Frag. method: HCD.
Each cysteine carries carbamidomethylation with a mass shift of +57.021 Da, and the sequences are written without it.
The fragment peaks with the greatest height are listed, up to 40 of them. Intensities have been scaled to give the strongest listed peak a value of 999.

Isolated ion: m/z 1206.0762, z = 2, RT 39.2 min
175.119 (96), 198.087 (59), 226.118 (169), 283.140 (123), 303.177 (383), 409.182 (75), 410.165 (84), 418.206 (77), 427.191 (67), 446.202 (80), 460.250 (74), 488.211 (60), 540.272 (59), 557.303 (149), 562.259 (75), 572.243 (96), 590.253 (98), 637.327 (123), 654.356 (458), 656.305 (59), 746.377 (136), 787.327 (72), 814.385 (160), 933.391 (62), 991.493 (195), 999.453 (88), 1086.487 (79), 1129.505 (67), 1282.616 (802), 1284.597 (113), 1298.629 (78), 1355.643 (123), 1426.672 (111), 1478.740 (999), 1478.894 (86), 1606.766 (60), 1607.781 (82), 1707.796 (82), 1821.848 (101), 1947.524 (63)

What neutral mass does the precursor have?
Applying (m/z − 1.00728) × 2 yields 2410.138 Da.

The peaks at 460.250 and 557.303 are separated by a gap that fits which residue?
The observed gap, 97.053, agrees with the residue mass of proline (P), 97.053.

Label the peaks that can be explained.
1478.740 y14
1282.616 y12
654.356 y6
226.118 internal-PQ
814.385 y7
557.303 y5
637.327 y6-17
283.140 internal-GPQ
590.253 b6
175.119 y1
572.243 b6-18
999.453 y9
410.165 b5-17
446.202 internal-PQGY
1086.487 y10
562.259 a6
409.182 b5-18
460.250 y4
787.327 b8-18
427.191 b5
933.391 b9
540.272 y5-17

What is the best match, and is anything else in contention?
SGPQGYNTQPVPVSGQCPPPSTR
Estimated probability: 99%